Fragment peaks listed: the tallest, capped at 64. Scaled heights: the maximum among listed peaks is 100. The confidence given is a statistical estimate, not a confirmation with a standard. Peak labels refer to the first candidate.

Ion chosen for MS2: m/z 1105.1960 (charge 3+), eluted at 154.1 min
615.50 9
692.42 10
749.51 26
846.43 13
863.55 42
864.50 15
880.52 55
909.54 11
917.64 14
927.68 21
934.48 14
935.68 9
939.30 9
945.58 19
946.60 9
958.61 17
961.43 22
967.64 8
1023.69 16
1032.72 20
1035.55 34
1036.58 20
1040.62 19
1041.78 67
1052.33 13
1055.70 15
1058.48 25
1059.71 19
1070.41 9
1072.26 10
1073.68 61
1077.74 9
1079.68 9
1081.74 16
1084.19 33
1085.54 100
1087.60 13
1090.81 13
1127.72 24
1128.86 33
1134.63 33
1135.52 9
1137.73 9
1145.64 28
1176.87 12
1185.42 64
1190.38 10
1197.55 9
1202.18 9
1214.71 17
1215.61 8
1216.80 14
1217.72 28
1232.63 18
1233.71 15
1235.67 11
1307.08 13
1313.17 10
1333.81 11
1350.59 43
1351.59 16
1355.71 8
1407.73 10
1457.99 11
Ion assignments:
692.42 y4
749.51 y5
863.55 y6
934.48 y7
1035.55 y8
1134.63 y9
1233.71 y10
1041.78 y18^2
1128.86 y20^2
1185.42 y21^2
1350.59 y25^2
846.43 b9
945.58 b10
1145.64 b12
1232.63 b13
1090.81 b22^2
1040.62 b11-18
864.50 y6 M+1
946.60 b10 M+1
1036.58 y8 M+1
1135.52 y9 M+1
Possible sequences:
  GSDELLSGSVLSSPNSNMSSMVVTANGNDSK[+229.1629] | almost certain, 99%
PTMs: a TMT 6/10/11-plex tag on K31 | Calculated monoisotopic mass: 3312.5653 Da | Explained intensity: 41% | Bond coverage: 13 of 30 | Source protein: Polypyrimidine tract-binding protein 2 (PTBP2, Q9UKA9) | Residues: 15-45 | Protein's organism: Homo sapiens | Residues whose order the peaks leave open: G1-L6, S7-S9, P14-M21, N28-K31

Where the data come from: Sample organism: Homo sapiens. Sample details: run type: fraction series; strain: Jurkat; material: cells; health: T-cell acute lymphoblastic leukemia cell line; time: 4 hours; tmt channels: vehicle (DMSO) x3, ALV1 1 µM, ALV2 1 µM; fraction: 14. The digesting enzyme was trypsin. Instrument: Orbitrap Fusion Lumos (fragmentation by CID). Fragment m/z values are accurate only to about 0.5.